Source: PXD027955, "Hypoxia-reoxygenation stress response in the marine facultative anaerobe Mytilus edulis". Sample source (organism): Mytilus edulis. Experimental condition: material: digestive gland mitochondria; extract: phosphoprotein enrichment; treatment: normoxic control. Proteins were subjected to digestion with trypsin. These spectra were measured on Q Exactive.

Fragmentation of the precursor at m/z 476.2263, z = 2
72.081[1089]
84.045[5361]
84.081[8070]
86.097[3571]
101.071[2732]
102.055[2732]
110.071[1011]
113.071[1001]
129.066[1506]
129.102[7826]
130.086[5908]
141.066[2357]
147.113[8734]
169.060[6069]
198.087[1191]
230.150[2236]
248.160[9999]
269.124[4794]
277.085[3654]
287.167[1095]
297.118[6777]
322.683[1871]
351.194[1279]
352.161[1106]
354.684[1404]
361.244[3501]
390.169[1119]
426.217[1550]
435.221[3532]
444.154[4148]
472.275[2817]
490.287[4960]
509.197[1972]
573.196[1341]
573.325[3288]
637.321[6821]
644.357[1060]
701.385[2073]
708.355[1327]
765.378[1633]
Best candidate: EGGAM[+15.9949]ELTK [very strong]
Mods: oxidation on M5
Chemical formula: C38H66N10O16S
Calculated monoisotopic mass: 950.4379 Da
Bonds covered: 7 of 8
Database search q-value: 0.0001
Precursor neutral mass: 950.438 Da
Interpreted peaks: {"y2+": 248.160, "y1+": 147.113, "Imm-K-NH3": 84.081, "y1-H2O+": 129.102, "y5+": 637.321, "b4-H2O+": 297.118, "b2-H2O+": 169.060, "y1-NH3+": 130.086, "Imm-E-H2O": 84.045, "y4+": 490.287, "b5-H2O+": 444.154, "int. M[+15.9949]E": 277.085, "Imm-L/I": 86.097, "y3+": 361.244, "y5-CH4SO+": 573.325, "y4-H2O+": 472.275, "int. GA-CO": 101.071, "a1+": 102.055, "y2-H2O+": 230.150, "y7-CH4SO+": 701.385, "y6-CH4SO++": 322.683, "y7+": 765.378, "int. GA": 129.066, "y6++": 354.684, "b6-H2O+": 573.196, "y6+": 708.355, "int. M[+15.9949]EL": 390.169, "y6-CH4SO+": 644.357}